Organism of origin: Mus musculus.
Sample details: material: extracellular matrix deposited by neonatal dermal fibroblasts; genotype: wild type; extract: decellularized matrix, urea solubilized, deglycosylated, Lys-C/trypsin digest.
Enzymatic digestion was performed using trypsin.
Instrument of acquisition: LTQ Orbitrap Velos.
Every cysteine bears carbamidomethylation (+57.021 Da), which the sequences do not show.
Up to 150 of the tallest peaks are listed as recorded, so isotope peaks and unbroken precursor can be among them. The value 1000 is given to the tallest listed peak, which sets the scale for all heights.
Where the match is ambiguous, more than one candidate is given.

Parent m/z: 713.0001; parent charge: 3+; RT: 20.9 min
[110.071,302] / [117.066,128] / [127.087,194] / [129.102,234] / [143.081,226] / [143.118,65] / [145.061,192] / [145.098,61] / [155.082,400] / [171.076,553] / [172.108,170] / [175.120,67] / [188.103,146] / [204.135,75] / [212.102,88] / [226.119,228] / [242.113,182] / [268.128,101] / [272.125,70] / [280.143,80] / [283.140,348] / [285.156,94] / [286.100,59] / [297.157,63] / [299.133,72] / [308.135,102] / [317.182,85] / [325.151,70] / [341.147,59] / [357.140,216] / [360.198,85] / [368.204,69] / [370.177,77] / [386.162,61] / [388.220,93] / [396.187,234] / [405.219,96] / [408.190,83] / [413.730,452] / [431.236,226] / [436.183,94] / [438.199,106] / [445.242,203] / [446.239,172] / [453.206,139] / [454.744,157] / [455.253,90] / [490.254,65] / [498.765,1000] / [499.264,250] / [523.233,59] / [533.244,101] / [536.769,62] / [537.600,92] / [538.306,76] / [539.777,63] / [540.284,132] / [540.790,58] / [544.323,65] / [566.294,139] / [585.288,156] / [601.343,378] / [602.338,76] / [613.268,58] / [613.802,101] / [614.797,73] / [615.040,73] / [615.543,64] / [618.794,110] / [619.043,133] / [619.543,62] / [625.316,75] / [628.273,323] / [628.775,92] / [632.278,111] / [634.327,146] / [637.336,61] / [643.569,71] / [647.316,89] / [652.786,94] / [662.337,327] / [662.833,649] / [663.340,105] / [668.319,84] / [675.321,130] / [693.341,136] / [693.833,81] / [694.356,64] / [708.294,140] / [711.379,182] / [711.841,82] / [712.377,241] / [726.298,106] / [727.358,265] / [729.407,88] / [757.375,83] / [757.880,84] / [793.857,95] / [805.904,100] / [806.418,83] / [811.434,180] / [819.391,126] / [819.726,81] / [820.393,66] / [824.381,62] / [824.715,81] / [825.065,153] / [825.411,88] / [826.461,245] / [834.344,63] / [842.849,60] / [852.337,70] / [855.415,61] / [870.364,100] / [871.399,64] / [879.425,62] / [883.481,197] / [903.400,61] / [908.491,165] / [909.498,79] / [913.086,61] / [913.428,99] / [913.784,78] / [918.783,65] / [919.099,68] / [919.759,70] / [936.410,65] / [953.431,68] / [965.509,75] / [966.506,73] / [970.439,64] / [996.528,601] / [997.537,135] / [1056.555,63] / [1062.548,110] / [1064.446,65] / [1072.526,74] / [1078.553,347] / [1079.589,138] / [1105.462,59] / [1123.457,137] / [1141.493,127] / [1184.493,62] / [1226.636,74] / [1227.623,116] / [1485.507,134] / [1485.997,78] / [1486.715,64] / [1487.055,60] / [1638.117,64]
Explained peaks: 117.066 [a(2)]; 145.061 [b(2)]; 175.120 [y(1)]; 226.119 [internal-PGA]; 242.113 [b(3)]; 268.128 [internal-P[+15.9949]GP]; 272.125 [internal-P[+15.9949]GT]; 283.140 [internal-GPQ]; 299.133 [b(4)]; 341.147 [internal-PGAD]; 357.140 [internal-ADGP[+15.9949]]; 360.198 [y(3)]; 370.177 [b(5)]; 396.187 [internal-P[+15.9949]GPQ]; 405.219 [y(8)-17(2+)]; 413.730 [y(8)(2+)]; 431.236 [y(4)]; 490.254 [y(10)-17(2+)]; 498.765 [y(10)(2+)]; 499.264 [y(10)(2+) M+1]; 540.284 [y(11)-18(2+)]; 540.790 [y(11)-18(2+) M+1]; 544.323 [y(5)]; 566.294 [internal-P[+15.9949]GPQGI]; 601.343 [y(6)]; 625.316 [y(13)-18(2+)]; 634.327 [y(13)(2+)]; 708.294 [b(9)-18]; 726.298 [b(9)]; 729.407 [y(7)]; 826.461 [y(8)]; 852.337 [b(11)-18]; 870.364 [b(11)]; 883.481 [y(9)]; 996.528 [y(10)]; 997.537 [y(10) M+1]; 1123.457 [b(14)-18]; 1141.493 [b(14)]
Top candidate: GSPGADGP[+15.9949]AGSP[+15.9949]GTP[+15.9949]GPQGIAGQR
Chance of being right: 35%
Alternative assignments: GSP[+15.9949]GADGPAGSP[+15.9949]GTP[+15.9949]GPQGIAGQR - 35%
Too few site-determining ions to place the modification firmly.